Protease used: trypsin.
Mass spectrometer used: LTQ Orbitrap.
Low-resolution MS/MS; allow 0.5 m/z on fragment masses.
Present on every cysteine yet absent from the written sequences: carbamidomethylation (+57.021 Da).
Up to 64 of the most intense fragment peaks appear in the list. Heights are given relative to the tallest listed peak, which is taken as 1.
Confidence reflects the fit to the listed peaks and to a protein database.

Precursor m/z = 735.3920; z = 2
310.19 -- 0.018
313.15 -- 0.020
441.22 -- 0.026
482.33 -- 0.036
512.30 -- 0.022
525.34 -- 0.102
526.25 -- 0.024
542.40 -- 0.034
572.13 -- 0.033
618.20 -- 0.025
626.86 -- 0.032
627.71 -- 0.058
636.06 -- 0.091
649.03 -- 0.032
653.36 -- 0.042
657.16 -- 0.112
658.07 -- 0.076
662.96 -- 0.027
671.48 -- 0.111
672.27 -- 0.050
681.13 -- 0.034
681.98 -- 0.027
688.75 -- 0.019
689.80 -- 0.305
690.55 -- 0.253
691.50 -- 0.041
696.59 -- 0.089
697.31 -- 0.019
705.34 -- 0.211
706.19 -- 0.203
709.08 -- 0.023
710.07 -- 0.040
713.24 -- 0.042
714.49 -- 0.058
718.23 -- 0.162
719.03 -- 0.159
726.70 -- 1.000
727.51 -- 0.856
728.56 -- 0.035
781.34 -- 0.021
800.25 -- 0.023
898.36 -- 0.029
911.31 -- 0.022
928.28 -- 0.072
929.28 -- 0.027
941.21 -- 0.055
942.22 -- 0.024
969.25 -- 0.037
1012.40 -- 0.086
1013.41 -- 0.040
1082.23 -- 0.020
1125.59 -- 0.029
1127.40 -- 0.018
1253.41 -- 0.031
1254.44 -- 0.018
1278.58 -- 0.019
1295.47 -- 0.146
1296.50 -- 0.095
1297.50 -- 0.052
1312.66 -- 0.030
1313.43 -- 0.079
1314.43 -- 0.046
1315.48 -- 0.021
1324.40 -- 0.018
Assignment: KAQIACQQPNRR
Estimated probability: 0.99
Mods: only the fixed ones
Formula: C59H104N24O18S
Theoretical neutral mass: 1468.7681 Da
Matched intensity: 37%
Precursor neutral mass: 1468.769 Da
Stretches of unproven order: Q3-I4, C6-Q7, P9-R11
Ion assignments:
310.19 -- 0.018 "b3-H2O"
313.15 -- 0.020 "y2-H2O"
441.22 -- 0.026 "b4"
482.33 -- 0.036 "?"
512.30 -- 0.022 "b5"
525.34 -- 0.102 "y4-NH3"
526.25 -- 0.024 "y4-NH3 iso1"
542.40 -- 0.034 "?"
572.13 -- 0.033 "?"
618.20 -- 0.025 "?"
626.86 -- 0.032 "?"
627.71 -- 0.058 "?"
636.06 -- 0.091 "y10++"
649.03 -- 0.032 "?"
653.36 -- 0.042 "?"
657.16 -- 0.112 "?"
658.07 -- 0.076 "?"
662.96 -- 0.027 "?"
671.48 -- 0.111 "y11++"
672.27 -- 0.050 "?"
681.13 -- 0.034 "?"
681.98 -- 0.027 "?"
688.75 -- 0.019 "?"
689.80 -- 0.305 "?"
690.55 -- 0.253 "?"
691.50 -- 0.041 "?"
696.59 -- 0.089 "?"
697.31 -- 0.019 "?"
705.34 -- 0.211 "?"
706.19 -- 0.203 "?"
709.08 -- 0.023 "?"
710.07 -- 0.040 "?"
713.24 -- 0.042 "?"
714.49 -- 0.058 "?"
718.23 -- 0.162 "?"
719.03 -- 0.159 "?"
726.70 -- 1.000 "precursor-H2O++"
727.51 -- 0.856 "?"
728.56 -- 0.035 "?"
781.34 -- 0.021 "y6-NH3"
800.25 -- 0.023 "b7"
898.36 -- 0.029 "?"
911.31 -- 0.022 "b8-NH3"
928.28 -- 0.072 "b8"
929.28 -- 0.027 "b8 iso1"
941.21 -- 0.055 "y7-NH3"
942.22 -- 0.024 "y7-NH3 iso1"
969.25 -- 0.037 "?"
1012.40 -- 0.086 "y8-NH3"
1013.41 -- 0.040 "y8-NH3 iso1"
1082.23 -- 0.020 "?"
1125.59 -- 0.029 "?"
1127.40 -- 0.018 "?"
1253.41 -- 0.031 "y10-NH3"
1254.44 -- 0.018 "y10-NH3 iso1"
1278.58 -- 0.019 "b11-NH3"
1295.47 -- 0.146 "b11"
1296.50 -- 0.095 "b11 iso1"
1297.50 -- 0.052 "?"
1312.66 -- 0.030 "?"
1313.43 -- 0.079 "?"
1314.43 -- 0.046 "?"
1315.48 -- 0.021 "?"
1324.40 -- 0.018 "?"